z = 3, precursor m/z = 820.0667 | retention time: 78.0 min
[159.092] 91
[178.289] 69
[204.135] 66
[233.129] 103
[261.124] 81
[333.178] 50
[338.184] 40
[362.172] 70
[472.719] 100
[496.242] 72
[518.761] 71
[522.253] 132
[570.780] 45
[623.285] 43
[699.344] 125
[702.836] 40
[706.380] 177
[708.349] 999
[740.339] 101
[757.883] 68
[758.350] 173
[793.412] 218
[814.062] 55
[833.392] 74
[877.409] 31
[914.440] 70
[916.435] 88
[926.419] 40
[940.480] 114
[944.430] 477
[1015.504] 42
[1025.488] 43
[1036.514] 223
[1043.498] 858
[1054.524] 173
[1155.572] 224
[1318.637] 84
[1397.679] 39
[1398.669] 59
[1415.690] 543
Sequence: SIHFDSAWVPYTNFSPIYEGK (99%)
Chemical formula: C117H160N26O33 | Monoisotopic mass: 2457.1641 Da | Precursor error: +5.8 ppm | Bond coverage: 13 of 20 | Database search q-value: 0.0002 | Protein's organism: Escherichia coli
Assigned peaks: 159.092 = W immonium | 204.135 = y2 | 233.129 = internal-PY-CO | 261.124 = internal-PY | 333.178 = y3 | 338.184 = b3 | 362.172 = internal-PYT | 472.719 = b8 2+ | 496.242 = y4 | 518.761 = y9-H2O 2+ | 522.253 = b9 2+ | 570.780 = b10 2+ | 623.285 = internal-PYTNF | 699.344 = y12-H2O 2+ | 702.836 = b12 2+ | 706.380 = y6 | 708.349 = y12 2+ | 740.339 = b7-H2O | 757.883 = y13 2+ | 758.350 = b7 | 793.412 = y7 | 814.062 = precursor-H2O 3+ | 833.392 = b14 2+ | 916.435 = b16-H2O 2+ | 926.419 = b8-H2O | 940.480 = y8 | 944.430 = b8 | 1015.504 = a9 | 1025.488 = b9-H2O | 1036.514 = y9-H2O | 1043.498 = b9 | 1054.524 = y9 | 1155.572 = y10 | 1318.637 = y11 | 1397.679 = y12-H2O | 1398.669 = y12-NH3 | 1415.690 = y12

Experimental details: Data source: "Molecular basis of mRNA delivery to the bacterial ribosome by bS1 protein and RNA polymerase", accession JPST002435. Taxon: Escherichia coli. Peptides were produced with trypsin as the protease. Precursors were fragmented using HCD; instrument: Orbitrap Fusion Lumos.